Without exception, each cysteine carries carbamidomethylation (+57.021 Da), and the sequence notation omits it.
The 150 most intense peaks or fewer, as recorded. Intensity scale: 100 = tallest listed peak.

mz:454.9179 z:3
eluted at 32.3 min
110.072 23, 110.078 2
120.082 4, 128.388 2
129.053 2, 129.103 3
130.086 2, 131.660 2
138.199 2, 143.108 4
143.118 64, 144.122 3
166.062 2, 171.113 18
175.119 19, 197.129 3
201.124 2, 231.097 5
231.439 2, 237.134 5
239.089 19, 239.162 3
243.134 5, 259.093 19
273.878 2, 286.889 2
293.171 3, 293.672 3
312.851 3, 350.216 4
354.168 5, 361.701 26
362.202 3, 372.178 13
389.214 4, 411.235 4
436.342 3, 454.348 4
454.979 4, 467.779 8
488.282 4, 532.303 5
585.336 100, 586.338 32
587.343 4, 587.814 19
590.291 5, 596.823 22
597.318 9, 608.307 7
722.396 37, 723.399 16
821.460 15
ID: AVQ[Deamidated]ELVHPVVDR (99%)
Modifications: deamidation on Q3; Elemental formula: C60H99N17O19; Mass error: +1.1 ppm; Source protein: CCR4-NOT transcription complex subunit 1 (CNOT1, A5YKK6); Position in protein: 1400-1411
Labelled peaks: {"585.336": "y5", "143.118": "a2", "722.396": "y6", "586.338": "y5 iso1", "361.701": "y6++", "110.072": "imm H", "596.823": "y10++", "175.119": "y1", "587.814": "y10-H2O++", "259.093": "internal-Q[Deamidated]E", "171.113": "b2", "723.399": "y6 iso1", "821.460": "y7", "372.178": "internal-Q[Deamidated]EL", "467.779": "y8++", "237.134": "internal-VH", "532.303": "y9++", "354.168": "internal-Q[Deamidated]EL-H2O", "243.134": "internal-EL", "231.097": "internal-Q[Deamidated]E-CO", "389.214": "y3", "411.235": "y7++", "587.343": "y5 iso2", "350.216": "internal-LVH", "488.282": "y4", "144.122": "a2 iso1", "197.129": "internal-PV", "293.171": "y5++", "362.202": "y6++ iso1"}

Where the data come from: Taxonomy: Homo sapiens. Proteolytic enzyme: trypsin. Fragmentation was carried out by HCD.